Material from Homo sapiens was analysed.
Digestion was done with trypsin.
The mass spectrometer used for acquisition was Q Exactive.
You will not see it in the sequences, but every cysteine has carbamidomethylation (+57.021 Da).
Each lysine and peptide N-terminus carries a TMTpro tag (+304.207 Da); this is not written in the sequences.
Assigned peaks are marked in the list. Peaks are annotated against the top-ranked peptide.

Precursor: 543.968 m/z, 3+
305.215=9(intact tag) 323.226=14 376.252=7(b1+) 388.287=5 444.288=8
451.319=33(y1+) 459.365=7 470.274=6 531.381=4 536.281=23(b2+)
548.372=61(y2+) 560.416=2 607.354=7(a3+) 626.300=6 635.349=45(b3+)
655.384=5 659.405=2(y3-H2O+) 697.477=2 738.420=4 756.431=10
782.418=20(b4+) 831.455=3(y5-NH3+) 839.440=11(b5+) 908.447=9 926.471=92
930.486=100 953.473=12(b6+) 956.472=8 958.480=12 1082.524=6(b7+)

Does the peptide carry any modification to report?
No reportable modification.

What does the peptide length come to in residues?
Residues: 9.

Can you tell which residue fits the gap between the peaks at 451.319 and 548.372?
Measured gap 97.053 versus residue mass 97.053: a match to proline (P).

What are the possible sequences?
ACVFGNEPK (very high)

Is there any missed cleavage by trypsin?
Count: 0.